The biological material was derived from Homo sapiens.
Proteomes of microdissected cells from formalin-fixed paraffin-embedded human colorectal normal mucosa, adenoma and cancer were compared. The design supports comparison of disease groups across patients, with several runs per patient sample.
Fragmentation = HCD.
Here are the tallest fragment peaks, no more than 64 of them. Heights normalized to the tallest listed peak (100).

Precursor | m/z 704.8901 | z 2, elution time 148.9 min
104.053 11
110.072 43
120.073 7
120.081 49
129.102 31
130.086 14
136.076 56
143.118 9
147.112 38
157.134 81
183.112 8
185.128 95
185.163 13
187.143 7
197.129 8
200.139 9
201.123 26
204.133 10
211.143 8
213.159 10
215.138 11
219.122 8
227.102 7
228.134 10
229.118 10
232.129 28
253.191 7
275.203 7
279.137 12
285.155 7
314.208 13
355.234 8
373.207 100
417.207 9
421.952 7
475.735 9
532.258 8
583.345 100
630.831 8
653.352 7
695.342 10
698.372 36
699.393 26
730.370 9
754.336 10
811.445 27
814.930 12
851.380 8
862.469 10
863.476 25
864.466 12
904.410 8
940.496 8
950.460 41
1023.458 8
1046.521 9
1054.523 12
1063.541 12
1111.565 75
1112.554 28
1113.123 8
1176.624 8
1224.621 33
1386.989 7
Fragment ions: 147.112 = y1 +K; 373.207 = y3 +PE; 583.345 = y5 +PL; 698.372 = y6 +D; 811.445 = y7 +L; 940.496 = y8 +E; 1111.565 = y10 +GN; 185.128 = b2 +AL; 355.234 = b4 +LG; 129.102 = y1-H2O; 130.086 = y1-NH3; 157.134 = a2; 201.123 = int(LD-CO); 211.143 = int(PL); 227.102 = int(PE); 229.118 = int(LD); 285.155 = int(LGN)
Leading candidate: ALLGNELDPLPEK
Est. probability: 0.99
Mods: none | Elemental formula: C63H105N15O21 | Theoretical neutral mass: 1407.7609 Da | Mass error: +3.3 ppm | Matched intensity: 50% | Organism: Homo sapiens | Observed mass: 1407.766 Da